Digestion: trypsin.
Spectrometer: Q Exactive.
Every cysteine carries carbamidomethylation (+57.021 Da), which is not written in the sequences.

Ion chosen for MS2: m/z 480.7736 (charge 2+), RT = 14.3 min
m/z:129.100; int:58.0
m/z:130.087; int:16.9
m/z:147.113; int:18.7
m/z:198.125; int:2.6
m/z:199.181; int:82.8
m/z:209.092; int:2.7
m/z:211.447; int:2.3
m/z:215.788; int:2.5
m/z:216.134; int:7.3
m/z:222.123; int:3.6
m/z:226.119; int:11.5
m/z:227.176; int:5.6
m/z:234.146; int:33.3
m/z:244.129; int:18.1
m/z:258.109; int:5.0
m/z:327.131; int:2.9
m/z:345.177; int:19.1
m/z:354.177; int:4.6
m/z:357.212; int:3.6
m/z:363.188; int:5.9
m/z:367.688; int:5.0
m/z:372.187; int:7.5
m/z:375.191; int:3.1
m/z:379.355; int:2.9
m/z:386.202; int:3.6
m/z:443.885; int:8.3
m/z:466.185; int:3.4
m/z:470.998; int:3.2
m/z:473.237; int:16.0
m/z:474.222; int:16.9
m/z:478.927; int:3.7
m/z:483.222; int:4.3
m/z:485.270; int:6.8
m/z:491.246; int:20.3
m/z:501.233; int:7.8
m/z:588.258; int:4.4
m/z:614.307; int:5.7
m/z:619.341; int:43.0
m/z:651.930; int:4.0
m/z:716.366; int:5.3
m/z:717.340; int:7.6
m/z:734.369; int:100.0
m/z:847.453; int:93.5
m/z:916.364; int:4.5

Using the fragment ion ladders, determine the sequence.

Charge 2+ and m/z 480.7736 put the neutral mass of the precursor at 959.533 Da.

y fragments, read from the C-terminus, starting with one water and one proton (19.018):
y1 147.113: +128.095 = K
y2 234.146: +87.033 = S
y3 363.188: +129.042 = E
y4 491.246: +128.058 = Q
y5 619.341: +128.095 = K
y6 734.369: +115.028 = D
y7 847.453: +113.084 = L/I
Between the last y ion and the whole peptide (MH+): 113.09 = L/I

It matches ILDKQESK, which is 959.529 Da by calculation. The masses do not tell L from I, so that choice is not read from the ladders.

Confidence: 0.99
Labelled peaks: {"130.087": "y1-17", "147.113": "y1", "199.181": "a2", "216.134": "y2-18", "227.176": "b2", "234.146": "y2", "244.129": "internal DK", "258.109": "internal QE", "345.177": "y3-18", "357.212": "internal LDK", "363.188": "y3", "367.688": "y6(2+)", "372.187": "internal DKQ", "386.202": "internal KQE", "473.237": "y4-18", "474.222": "y4-17", "485.270": "internal LDKQ", "491.246": "y4", "501.233": "internal DKQE", "619.341": "y5", "717.340": "y6-17", "734.369": "y6", "847.453": "y7"}